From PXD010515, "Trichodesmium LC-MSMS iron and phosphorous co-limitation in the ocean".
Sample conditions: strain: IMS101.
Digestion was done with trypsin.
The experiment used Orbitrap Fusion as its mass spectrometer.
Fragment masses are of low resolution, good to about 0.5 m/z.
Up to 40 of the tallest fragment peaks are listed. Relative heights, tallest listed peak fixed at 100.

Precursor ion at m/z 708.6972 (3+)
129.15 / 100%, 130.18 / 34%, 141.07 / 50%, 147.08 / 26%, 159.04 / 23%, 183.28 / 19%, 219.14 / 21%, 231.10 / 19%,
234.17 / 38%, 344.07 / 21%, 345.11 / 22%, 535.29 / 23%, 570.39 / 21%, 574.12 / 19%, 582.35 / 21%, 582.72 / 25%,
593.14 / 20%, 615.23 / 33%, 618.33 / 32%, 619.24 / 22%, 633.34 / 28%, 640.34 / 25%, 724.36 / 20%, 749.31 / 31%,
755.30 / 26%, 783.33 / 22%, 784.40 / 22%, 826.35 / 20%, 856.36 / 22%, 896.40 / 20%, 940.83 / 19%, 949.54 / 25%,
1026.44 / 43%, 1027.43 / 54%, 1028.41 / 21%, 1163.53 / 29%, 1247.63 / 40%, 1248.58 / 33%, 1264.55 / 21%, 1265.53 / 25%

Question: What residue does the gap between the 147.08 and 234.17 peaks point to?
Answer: The match is serine (S): gap 87.09, residue mass 87.03.

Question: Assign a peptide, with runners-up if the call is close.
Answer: KVFVWTVTHGITDYDQSK
Confidence: 99%

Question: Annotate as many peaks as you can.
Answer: y1-H2O 129.15, y1 147.08, W immonium 159.04, y2 234.17, y3-NH3 345.11, y10++ 582.72, y5 640.34, y6 755.30, y14++ 826.35, y7 856.36, y9 1026.44, y10 1163.53, y11 1264.55

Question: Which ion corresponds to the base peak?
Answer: The signal at m/z 129.15 is annotated y1-H2O: the last residue (K), charge 1+ after loss of water.